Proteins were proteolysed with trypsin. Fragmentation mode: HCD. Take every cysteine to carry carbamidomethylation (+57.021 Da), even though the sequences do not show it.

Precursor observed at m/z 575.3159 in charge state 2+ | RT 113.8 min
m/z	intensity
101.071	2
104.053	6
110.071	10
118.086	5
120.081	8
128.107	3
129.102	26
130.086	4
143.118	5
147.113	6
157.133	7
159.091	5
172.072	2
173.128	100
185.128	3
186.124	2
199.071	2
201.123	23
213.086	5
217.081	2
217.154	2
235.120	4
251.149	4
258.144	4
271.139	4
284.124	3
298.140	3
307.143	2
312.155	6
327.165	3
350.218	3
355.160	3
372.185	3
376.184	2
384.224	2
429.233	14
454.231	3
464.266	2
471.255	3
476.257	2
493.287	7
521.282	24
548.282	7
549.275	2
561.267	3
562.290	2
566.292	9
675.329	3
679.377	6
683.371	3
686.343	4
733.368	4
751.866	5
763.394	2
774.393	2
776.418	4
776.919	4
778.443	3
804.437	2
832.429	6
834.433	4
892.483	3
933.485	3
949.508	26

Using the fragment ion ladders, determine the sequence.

Precursor m/z 575.3159, charge 2+, neutral mass 1148.617 Da.

The y-ion series, read from the C-terminus, with a start of 19.018 (water plus a proton):
y1 118.086: +99.068 = V
y2 217.154: +99.068 = V
y4 429.233: +212.079 = possibly D + P
y5 566.292: +137.059 = H
y6 679.377: +113.085 = L/I
y7 778.443: +99.066 = V
y8 892.483: +114.040 = N
y9 949.508: +57.025 = G
From the final y ion to the full peptide (MH+): 200.12 = possibly L/I + S, or T + V

b ions: N-terminus first, starting mass one proton (1.007):
b2 201.123: +200.116 = possibly L/I + S, or T + V
b3 258.144: +57.021 = G
b4 372.185: +114.041 = N
b5 471.255: +99.070 = V
b(n) 933.485: +462.230 = a gap of unknown composition
Mass difference, last b ion to MH+ minus H2O: 198.13 = possibly V + V

Putting the steps together: [200.116]GNVLH[212.079]VV. This is not a full sequence. I and L are not distinguished.

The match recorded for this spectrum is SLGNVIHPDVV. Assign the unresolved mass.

SL weighs 200.116, for the gap of 200.116.
PD weighs 212.080, for the gap of 212.079.
Calculated mass 1148.619 Da; observed 1148.617 Da.

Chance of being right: 99%
Fragment assignments:
110.071: imm. H
118.086: y1
172.072: GN internal
173.128: a2
201.123: b2
213.086: PD internal
217.154: y2
235.120: HP internal
251.149: IH internal
258.144: b3
271.139: GNV internal
312.155: PDV internal
350.218: VIH internal
355.160: b4-NH3
372.185: b4
384.224: LGNV internal
429.233: y4
454.231: b5-NH3
471.255: b5
548.282: y5-H2O
566.292: y5
679.377: y6
778.443: y7
892.483: y8
933.485: b9
949.508: y9